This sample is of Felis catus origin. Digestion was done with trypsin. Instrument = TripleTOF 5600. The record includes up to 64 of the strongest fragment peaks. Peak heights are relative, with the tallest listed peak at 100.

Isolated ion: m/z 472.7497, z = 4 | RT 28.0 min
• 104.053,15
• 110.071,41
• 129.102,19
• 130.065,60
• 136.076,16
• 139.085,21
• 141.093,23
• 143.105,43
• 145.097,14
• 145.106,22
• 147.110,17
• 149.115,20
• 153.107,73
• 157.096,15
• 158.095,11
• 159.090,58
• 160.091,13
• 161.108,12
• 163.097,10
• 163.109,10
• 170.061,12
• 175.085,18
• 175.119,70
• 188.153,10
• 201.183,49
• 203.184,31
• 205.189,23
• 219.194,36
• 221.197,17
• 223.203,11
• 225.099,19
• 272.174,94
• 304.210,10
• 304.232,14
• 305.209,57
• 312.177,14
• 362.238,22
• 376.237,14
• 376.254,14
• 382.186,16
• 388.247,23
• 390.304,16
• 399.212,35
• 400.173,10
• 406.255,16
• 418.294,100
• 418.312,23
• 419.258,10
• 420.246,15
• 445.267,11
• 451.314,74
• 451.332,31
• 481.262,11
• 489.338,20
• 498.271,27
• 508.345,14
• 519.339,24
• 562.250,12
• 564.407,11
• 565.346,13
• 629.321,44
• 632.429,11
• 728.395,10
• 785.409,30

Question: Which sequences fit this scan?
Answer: (+304.21)-LAQENGWGVMVSHR
Confidence: 0.99
Lower-ranked matches: nothing close

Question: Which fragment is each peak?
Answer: 104.053 = M immonium | 110.071 = H immonium | 158.095 = y1-NH3 | 159.090 = W immonium | 160.091 = W immonium isotope | 175.119 = y1 | 312.177 = y2 | 382.186 = y3-NH3 | 390.304 = a1 | 399.212 = y3 | 418.294 = b1 | 489.338 = b2 | 498.271 = y4 | 629.321 = y5 | 728.395 = y6 | 785.409 = y7

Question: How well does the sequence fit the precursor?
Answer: m/z calculated: 472.7505. Resulting error: -1.6 ppm.

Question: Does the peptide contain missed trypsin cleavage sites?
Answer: Missed cleavages: none.

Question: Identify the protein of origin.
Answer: phosphopyruvate hydratase (ENO2, A0ABI7YLD6), residues 392 to 405.

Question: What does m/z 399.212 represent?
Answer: m/z 399.212, ion y3, the last 3 residues (SHR), charge 1+.